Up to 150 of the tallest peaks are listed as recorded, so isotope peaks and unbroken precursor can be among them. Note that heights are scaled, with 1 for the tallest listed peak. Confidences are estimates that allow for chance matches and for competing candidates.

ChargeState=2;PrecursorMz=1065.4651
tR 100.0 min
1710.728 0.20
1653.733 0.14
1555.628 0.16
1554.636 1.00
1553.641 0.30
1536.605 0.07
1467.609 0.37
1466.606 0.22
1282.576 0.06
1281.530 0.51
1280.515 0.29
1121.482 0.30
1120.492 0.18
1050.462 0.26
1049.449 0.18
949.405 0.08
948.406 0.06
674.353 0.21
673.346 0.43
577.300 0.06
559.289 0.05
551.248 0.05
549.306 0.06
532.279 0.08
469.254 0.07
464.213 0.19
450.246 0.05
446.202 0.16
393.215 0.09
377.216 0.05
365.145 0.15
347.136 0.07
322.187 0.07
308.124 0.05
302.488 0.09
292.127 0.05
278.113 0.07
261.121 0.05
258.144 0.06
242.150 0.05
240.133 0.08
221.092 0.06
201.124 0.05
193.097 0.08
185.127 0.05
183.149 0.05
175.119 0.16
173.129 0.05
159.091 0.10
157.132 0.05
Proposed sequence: LSGYGVSWC(cam)ATC(cam)DGFFFR
Confidence in the match: 0.99
Also possible: none
Elemental formula: C97H132N24O27S2
Matched intensity: 47%
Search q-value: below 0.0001
Residues whose order the peaks leave open: L1-S2, Y4-V6, C12-D13, G14-F15
Peaks accounted for: 159.09: W immonium, 173.13: a(2)+, 175.12: y(1)+, 201.12: b(2)+, 240.13: b(3)-H2O+, 258.14: b(3)+, 278.11: GYG internal, 308.12: SGY internal, 322.19: y(2)+, 365.15: SGYG internal, 469.25: y(3)+, 549.31: a(6)+, 559.29: b(6)-H2O+, 577.30: b(6)+, 673.35: y(5)+, 674.35: y(5)+ isotope, 948.41: y(7)+, 949.41: y(7)+ isotope, 1049.45: y(8)+, 1120.49: y(9)+, 1280.52: y(10)+, 1466.61: y(11)+, 1467.61: y(11)+ isotope, 1536.61: y(12)-NH3+, 1553.64: y(12)+

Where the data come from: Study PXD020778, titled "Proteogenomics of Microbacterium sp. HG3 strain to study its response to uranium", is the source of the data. The sample material stems from Microbacterium sp. Digestion of the proteins employed trypsin. MS instrument: Q Exactive HF.